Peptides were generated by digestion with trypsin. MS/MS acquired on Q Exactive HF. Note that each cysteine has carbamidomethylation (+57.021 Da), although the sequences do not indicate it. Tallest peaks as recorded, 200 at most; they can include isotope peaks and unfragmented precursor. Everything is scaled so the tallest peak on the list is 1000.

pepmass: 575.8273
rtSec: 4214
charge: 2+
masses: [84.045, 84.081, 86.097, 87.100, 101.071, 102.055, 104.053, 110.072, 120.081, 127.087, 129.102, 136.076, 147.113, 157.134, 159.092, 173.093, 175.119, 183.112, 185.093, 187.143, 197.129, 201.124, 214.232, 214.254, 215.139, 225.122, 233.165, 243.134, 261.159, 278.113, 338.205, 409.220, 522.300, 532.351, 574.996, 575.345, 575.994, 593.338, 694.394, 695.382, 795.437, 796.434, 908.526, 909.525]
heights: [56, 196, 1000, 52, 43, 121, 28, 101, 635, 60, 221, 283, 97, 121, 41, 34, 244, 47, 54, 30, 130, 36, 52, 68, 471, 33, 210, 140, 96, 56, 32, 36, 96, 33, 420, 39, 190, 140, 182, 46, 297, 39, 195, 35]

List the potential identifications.
EILTTALSFR 0.99

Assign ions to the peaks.
immonium L/I	86.097
immonium F	120.081
a2	215.139
y7	795.437
y1	175.119
y8	908.526
y6	694.394
b2	243.134
y5	593.338
a1	102.055
y4	522.300
immonium E-18	84.045
immonium L/I 13C	87.100
LS-18 internal	183.112
y7 13C	796.434
y3	409.220
LS internal	201.124
y8 13C	909.525
TA internal	173.093
b2-18	225.122
b3-18	338.205

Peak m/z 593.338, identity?
At m/z 593.338 the ion is y5, which denotes the last 5 residues (ALSFR), charge 1+.

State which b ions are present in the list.
b2.